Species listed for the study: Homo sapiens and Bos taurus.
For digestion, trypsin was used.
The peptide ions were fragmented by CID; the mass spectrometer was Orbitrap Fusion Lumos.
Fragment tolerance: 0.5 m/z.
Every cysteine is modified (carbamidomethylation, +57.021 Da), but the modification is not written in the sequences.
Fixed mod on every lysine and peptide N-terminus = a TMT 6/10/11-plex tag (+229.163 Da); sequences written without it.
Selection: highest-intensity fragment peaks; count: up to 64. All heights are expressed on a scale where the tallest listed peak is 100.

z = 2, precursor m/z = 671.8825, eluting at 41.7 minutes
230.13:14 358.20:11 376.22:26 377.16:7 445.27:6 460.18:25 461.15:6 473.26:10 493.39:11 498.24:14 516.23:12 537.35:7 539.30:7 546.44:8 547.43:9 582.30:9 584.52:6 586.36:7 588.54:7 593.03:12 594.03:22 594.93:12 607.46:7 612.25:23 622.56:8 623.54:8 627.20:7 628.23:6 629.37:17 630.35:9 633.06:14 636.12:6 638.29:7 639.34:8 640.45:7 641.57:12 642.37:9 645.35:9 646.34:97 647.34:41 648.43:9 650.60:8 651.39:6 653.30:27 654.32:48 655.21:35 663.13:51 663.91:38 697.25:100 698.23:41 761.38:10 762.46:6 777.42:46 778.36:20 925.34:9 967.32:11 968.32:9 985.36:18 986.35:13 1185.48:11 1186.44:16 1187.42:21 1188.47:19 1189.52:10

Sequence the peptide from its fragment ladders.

Taking the precursor at m/z 671.8825 with its charge of 2+, we get a neutral mass of 1341.750 Da.

From a start of water plus a proton (19.018), the y ions read from the C-terminal end:
y1 376.22: +357.20 = K(+229.16)
y3 646.34: +270.12 = possibly N + R
y4 761.38: +115.04 = D
y6 985.36: +223.98 = possibly H + S
Intact peptide (MH+) less the final y ion: 357.40 = Q with the terminal +229.16

Reading from the N-terminal end, the b series starts at a proton (1.007):
b1 358.20: +357.19 = Q with the terminal +229.16
b2 445.27: +87.07 = S
b3 582.30: +137.03 = H
b4 697.25: +114.95 = D
b6 967.32: +270.07 = possibly N + R
Delta (MH+ - H2O - last b): 357.43 = K(+229.16)

What the steps support is QSHD<gap 270.07>K; they leave the rest open.

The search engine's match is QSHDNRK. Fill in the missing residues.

NR accounts for the 270.07 gap (calc. 270.144).
Calculated mass 1341.752 Da; observed 1341.750 Da.

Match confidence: 90%
Peak assignments:
y1	376.22
y3	646.34
y4	761.38
y6	985.36
y6^2	493.39
b1	358.20
b2	445.27
b3	582.30
b4	697.25
b6	967.32
y3-NH3	629.37
precursor-H2O^2	663.13
y1 13C	377.16
y3 13C	647.34
b4 13C	698.23
y6 13C	986.35